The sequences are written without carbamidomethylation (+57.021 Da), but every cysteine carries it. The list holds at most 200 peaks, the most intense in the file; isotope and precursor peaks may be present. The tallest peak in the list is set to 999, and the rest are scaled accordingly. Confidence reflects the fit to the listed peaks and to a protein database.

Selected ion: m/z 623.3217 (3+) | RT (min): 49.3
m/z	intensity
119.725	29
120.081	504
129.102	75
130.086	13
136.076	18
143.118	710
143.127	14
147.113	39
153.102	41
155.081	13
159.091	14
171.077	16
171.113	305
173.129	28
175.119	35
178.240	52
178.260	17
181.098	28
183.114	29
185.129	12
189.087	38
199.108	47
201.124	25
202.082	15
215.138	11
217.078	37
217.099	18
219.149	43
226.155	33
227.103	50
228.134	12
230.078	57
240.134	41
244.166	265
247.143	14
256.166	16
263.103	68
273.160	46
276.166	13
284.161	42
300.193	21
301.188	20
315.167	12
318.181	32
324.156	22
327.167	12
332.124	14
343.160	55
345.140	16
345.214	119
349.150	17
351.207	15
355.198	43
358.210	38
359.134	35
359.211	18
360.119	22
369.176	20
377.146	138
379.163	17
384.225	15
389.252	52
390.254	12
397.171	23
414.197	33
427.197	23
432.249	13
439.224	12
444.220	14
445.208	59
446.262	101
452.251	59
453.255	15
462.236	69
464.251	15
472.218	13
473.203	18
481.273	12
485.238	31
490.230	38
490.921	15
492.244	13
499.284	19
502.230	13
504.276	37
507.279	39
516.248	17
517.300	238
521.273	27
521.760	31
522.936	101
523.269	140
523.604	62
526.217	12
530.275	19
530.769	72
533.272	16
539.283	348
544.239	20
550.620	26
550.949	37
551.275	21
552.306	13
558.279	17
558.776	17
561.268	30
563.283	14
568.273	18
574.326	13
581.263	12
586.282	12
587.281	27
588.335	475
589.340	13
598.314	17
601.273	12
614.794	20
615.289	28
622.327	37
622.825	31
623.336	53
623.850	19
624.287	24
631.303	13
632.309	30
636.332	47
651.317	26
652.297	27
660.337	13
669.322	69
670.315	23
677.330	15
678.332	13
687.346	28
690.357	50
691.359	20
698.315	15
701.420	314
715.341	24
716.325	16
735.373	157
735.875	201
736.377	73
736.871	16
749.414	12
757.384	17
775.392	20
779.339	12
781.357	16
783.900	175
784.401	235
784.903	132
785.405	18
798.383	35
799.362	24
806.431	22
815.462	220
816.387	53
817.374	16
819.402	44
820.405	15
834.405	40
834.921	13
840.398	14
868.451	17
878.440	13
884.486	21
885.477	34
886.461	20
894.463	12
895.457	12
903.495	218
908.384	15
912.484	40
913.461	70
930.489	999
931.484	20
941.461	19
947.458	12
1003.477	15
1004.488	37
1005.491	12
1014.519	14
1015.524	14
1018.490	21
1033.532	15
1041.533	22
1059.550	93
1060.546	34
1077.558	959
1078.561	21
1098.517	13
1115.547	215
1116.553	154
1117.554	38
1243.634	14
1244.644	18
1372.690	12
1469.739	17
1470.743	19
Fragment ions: 784.401 y13++ isotope, 903.495 b9-H2O, 1115.547 y9, 735.875 y12++ isotope, 783.900 y13++, 735.373 y12++, 1116.553 y9 isotope, 523.269 y13+++ isotope, 784.903 y13++ 2nd isotope, 522.936 y13+++, 736.377 y12++ 2nd isotope, 523.604 y13+++ 2nd isotope, 452.251 b9-H2O++, 389.252 y3, 690.357 y5, 819.402 y6, 284.161 b3-H2O, 1117.554 y9 2nd isotope, 504.276 y4, 175.119 y1, 183.114 b2-H2O, 173.129 a2, 201.124 b2, 1018.490 y8, 775.392 y13-NH3++, 691.359 y5 isotope, 1470.743 y12 isotope, 785.405 y13++ 3rd isotope, 1244.644 y10 isotope, 558.776 y9++ isotope, 1469.739 y12, 558.279 y9++, 820.405 y6 isotope, 159.091 imm(W), 1243.634 y10, 1098.517 y9-NH3, 276.166 y2, 947.458 y7, 1372.690 y11, 390.254 y3 isotope
Call: LSTPPEKPAQEWDLTR
Reliability: fairly high
Modified residues: none
Calculated monoisotopic mass: 1866.9476 Da
Bond coverage: 14 of 15
Order not shown by the fragments: L1-S2

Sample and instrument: Sample organism: Moorella thermoacetica ATCC 39073. The digesting enzyme was trypsin. Mass spectrometer Orbitrap Fusion Lumos, fragmentation HCD.